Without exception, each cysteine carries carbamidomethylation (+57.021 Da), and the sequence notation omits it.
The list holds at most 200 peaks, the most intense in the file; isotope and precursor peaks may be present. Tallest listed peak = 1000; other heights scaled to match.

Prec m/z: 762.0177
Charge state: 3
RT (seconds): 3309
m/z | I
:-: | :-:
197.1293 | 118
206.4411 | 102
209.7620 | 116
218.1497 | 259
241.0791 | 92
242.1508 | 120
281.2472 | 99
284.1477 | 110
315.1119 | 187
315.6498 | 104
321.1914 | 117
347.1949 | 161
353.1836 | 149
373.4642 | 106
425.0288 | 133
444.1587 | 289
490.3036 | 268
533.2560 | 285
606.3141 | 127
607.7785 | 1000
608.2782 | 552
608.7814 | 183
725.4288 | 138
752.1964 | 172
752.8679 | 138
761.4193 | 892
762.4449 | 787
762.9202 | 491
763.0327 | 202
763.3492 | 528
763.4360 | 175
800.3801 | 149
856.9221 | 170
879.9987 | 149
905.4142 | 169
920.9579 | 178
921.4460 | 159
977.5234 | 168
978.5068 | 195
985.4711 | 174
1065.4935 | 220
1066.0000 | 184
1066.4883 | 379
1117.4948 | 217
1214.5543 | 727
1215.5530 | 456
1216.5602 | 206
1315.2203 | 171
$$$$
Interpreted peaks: 218.15 (y2 +AK), 347.19 (y3 +E), 533.26 (y5 +GE), 905.41 (y9), 1117.49 (y11 +PD), 1214.55 (y12 +P), 607.78 (y12(2+)), 800.38 (y15(2+) +QEK), 856.92 (y16(2+) +I), 920.96 (y18(2+) +GA), 985.47 (y19(2+) +E), 1065.49 (y20(2+) +C), 315.11 (b3 +GPC), 444.16 (b4 +E), 242.15 (int(IQ)), 608.28 (y12(2+) isotope), 608.78 (y12(2+) 2nd isotope), 1066.00 (y20(2+) isotope), 1215.55 (y12 isotope), 1216.56 (y12 2nd isotope)
Ranking:
  GPCEGAIQEKPPDGSLDGEEAK, very strong
Modified residues: only the fixed ones
Calculated monoisotopic mass: 2283.0325 Da
Bonds covered: 11 of 21
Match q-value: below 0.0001
Taxon: Mus musculus
Precursor neutral mass: 2283.031 Da
Order not fixed by the main ion series: G1-P2, G5-A6, Q8-K10, P12-D13, G14-D17, G18-E19, A21-K22

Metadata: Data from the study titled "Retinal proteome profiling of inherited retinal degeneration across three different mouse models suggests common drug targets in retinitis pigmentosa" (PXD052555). Sample organism: Mus musculus. Sample details: material: retina; genotype: Pde6b rd10 homozygous; health: retinitis pigmentosa model; time: postnatal day 38; setting: dark rearing to postnatal day 28, then cyclic light rearing for 9 days; sex: female. The peptides come from proteins digested with trypsin. Setup: Q Exactive, HCD.